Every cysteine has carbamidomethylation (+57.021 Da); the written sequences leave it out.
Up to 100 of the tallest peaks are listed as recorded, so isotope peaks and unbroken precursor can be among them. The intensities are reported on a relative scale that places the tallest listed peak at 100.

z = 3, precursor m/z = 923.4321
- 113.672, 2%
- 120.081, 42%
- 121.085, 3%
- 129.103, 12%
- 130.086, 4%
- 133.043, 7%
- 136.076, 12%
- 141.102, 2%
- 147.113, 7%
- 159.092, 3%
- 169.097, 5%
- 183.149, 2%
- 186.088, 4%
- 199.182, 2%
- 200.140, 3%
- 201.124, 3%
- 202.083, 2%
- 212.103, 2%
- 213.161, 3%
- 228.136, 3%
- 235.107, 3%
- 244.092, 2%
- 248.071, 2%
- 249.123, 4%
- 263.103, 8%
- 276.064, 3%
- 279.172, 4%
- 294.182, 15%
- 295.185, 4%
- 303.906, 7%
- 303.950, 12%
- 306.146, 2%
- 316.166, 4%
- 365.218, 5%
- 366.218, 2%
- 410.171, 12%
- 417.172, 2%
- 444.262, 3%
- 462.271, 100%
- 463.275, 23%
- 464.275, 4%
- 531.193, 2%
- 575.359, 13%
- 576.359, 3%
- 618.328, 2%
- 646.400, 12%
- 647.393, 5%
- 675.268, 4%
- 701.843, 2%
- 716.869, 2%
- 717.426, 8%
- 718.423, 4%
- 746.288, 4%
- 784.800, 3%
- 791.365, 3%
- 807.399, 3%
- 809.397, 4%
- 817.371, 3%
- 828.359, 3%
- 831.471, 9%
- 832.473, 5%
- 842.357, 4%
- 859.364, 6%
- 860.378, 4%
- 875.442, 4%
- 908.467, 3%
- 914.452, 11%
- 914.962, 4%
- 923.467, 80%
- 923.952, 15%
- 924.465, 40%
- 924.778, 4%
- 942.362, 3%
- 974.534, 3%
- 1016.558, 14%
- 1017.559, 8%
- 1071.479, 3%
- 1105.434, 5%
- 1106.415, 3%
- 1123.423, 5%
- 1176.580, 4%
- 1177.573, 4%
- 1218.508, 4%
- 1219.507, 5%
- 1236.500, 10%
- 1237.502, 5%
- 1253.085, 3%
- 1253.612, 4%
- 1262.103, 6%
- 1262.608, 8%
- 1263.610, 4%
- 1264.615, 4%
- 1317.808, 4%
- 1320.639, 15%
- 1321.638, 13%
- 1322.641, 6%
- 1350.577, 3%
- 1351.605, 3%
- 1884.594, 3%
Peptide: FDFMGTCTYLLVGSCGQNAALPAFK
How sure: 99%
Next best: none
Modified residues: only the fixed ones
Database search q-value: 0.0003
Order not fixed by the main ion series: F1-D2, M4-Y9, L11-V12, G13-S14, G16-Q17
Annotation: 147.113 (y1), 294.182 (y2), 365.218 (y3), 462.271 (y4), 575.359 (y5), 646.400 (y6), 717.426 (y7), 831.471 (y8), 1016.558 (y10), 1176.580 (y11), 1320.639 (y13), 1253.612 (y23++), 263.103 (b2), 410.171 (b3), 1123.423 (b9), 1236.500 (b10), 129.103 (y1-H2O), 130.086 (y1-NH3), 444.262 (y4-H2O), 701.843 (y14-NH3++), 942.362 (b8-H2O), 1218.508 (b10-H2O), 235.107 (a2), 141.102 (int(PA-CO)), 169.097 (int(PA)), 186.088 (int(GQ)), 213.161 (int(LV)), 248.071 (int(SC)), 316.166 (int(PAF)), 120.081 (Imm-F), 133.043 (Imm-C(cam)), 136.076 (Imm-Y), 121.085 (Imm-F isotope), 295.185 (y2 isotope), 366.218 (y3 isotope), 463.275 (y4 isotope), 464.275 (y4 2nd isotope), 576.359 (y5 isotope), 718.423 (y7 isotope), 832.473 (y8 isotope), 1017.559 (y10 isotope), 1219.507 (b10-H2O isotope), 1237.502 (b10 isotope), 1321.638 (y13 isotope), 1322.641 (y13 2nd isotope)

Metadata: Species of origin: Mus musculus. Proximal and distal colonic epithelium of healthy wild-type mice were compared using a combined metabolomics, lipidomics and proteomics workflow. Each colon region was sampled from four mice in three biopsies each. The proteomics data are label-free. Recorded for this sample: genotype: wild type; health: healthy. Digestion of the proteins employed trypsin. Instrument: Q Exactive HF-X, HCD.